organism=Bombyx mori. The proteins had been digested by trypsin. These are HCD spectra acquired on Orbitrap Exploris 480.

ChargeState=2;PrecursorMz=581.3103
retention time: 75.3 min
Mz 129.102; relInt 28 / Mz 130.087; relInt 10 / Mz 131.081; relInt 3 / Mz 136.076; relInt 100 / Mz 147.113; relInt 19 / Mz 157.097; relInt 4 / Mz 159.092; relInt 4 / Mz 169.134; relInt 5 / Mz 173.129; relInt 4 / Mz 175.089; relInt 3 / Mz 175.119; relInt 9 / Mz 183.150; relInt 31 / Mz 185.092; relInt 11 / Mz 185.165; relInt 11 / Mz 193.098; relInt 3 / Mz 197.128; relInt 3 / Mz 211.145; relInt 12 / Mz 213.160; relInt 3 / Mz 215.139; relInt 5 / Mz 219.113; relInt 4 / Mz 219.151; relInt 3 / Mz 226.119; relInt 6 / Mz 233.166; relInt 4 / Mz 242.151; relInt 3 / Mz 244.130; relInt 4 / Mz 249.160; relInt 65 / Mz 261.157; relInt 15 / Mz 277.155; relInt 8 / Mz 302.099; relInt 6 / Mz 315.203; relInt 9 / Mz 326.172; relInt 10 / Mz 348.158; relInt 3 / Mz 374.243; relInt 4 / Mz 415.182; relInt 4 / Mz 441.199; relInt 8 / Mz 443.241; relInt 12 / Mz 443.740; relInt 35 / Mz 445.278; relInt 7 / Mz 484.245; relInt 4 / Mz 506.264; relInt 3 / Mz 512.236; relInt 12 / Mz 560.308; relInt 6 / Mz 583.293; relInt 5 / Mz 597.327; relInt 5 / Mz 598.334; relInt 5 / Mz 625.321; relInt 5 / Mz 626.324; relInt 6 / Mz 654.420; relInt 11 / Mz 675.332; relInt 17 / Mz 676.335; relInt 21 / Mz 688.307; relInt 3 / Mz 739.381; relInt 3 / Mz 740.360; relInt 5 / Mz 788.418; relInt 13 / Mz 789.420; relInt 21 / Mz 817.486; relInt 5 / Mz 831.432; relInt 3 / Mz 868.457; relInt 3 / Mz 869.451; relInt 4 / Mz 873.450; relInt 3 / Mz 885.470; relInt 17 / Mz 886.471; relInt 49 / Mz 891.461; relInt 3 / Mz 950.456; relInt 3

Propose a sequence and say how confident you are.
YIPLDDALNK - high

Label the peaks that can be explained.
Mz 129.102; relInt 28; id y1-H2O / Mz 130.087; relInt 10; id y1-NH3 / Mz 131.081; relInt 3; id unknown / Mz 136.076; relInt 100; id imm. Y / Mz 147.113; relInt 19; id y1 / Mz 157.097; relInt 4; id unknown / Mz 159.092; relInt 4; id unknown / Mz 169.134; relInt 5; id unknown / Mz 173.129; relInt 4; id unknown / Mz 175.089; relInt 3; id unknown / Mz 175.119; relInt 9; id unknown / Mz 183.150; relInt 31; id IP-CO internal / Mz 185.092; relInt 11; id unknown / Mz 185.165; relInt 11; id unknown / Mz 193.098; relInt 3; id unknown / Mz 197.128; relInt 3; id unknown / Mz 211.145; relInt 12; id IP internal / Mz 213.160; relInt 3; id unknown / Mz 215.139; relInt 5; id unknown / Mz 219.113; relInt 4; id unknown / Mz 219.151; relInt 3; id unknown / Mz 226.119; relInt 6; id unknown / Mz 233.166; relInt 4; id unknown / Mz 242.151; relInt 3; id unknown / Mz 244.130; relInt 4; id y2-NH3 / Mz 249.160; relInt 65; id a2 / Mz 261.157; relInt 15; id y2 / Mz 277.155; relInt 8; id b2 / Mz 302.099; relInt 6; id DDA internal / Mz 315.203; relInt 9; id unknown / Mz 326.172; relInt 10; id PLD internal / Mz 348.158; relInt 3; id unknown / Mz 374.243; relInt 4; id y3 / Mz 415.182; relInt 4; id LDDA internal / Mz 441.199; relInt 8; id PLDD internal / Mz 443.241; relInt 12; id y8²⁺ / Mz 443.740; relInt 35; id unknown / Mz 445.278; relInt 7; id y4 / Mz 484.245; relInt 4; id unknown / Mz 506.264; relInt 3; id unknown / Mz 512.236; relInt 12; id PLDDA internal / Mz 560.308; relInt 6; id y5 / Mz 583.293; relInt 5; id unknown / Mz 597.327; relInt 5; id unknown / Mz 598.334; relInt 5; id unknown / Mz 625.321; relInt 5; id PLDDAL internal / Mz 626.324; relInt 6; id unknown / Mz 654.420; relInt 11; id unknown / Mz 675.332; relInt 17; id y6 / Mz 676.335; relInt 21; id unknown / Mz 688.307; relInt 3; id unknown / Mz 739.381; relInt 3; id unknown / Mz 740.360; relInt 5; id unknown / Mz 788.418; relInt 13; id y7 / Mz 789.420; relInt 21; id unknown / Mz 817.486; relInt 5; id unknown / Mz 831.432; relInt 3; id unknown / Mz 868.457; relInt 3; id unknown / Mz 869.451; relInt 4; id unknown / Mz 873.450; relInt 3; id unknown / Mz 885.470; relInt 17; id y8 / Mz 886.471; relInt 49; id unknown / Mz 891.461; relInt 3; id unknown / Mz 950.456; relInt 3; id unknown

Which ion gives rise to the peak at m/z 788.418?
The peak at m/z 788.418 is y7: the last 7 residues (LDDALNK), charge 1+.

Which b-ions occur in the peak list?
b2.

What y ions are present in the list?
y1, y2, y3, y4, y5, y6, y7 and y8.